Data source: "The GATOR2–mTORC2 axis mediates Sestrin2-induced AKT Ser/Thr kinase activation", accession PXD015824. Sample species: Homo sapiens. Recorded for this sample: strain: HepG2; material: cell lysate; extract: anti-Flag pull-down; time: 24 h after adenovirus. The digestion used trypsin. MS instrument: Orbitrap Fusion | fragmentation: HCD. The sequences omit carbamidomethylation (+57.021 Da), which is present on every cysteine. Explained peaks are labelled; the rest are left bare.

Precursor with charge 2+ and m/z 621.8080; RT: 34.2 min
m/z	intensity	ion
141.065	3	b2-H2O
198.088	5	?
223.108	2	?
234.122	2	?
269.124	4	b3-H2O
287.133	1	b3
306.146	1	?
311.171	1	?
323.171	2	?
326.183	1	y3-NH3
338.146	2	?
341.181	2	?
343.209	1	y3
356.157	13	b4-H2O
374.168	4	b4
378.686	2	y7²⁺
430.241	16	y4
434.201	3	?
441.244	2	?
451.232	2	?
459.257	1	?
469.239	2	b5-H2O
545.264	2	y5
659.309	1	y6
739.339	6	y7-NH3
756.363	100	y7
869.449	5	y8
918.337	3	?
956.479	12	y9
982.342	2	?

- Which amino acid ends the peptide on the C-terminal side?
  Arginine (R)

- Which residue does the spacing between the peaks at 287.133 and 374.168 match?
  The observed gap, 87.035, agrees with the residue mass of serine (S), 87.032.

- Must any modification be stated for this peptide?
  No, none.

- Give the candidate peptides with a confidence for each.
  GTQSIPNDSPAR, 99%

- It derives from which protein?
  Coordinator of PRMT5 and differentiation stimulator (COPRS, Q9NQ92), residues 58 to 69.

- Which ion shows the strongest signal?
  The peak at m/z 756.363 belongs to y7, i.e. the last 7 residues (PNDSPAR), charge 1+.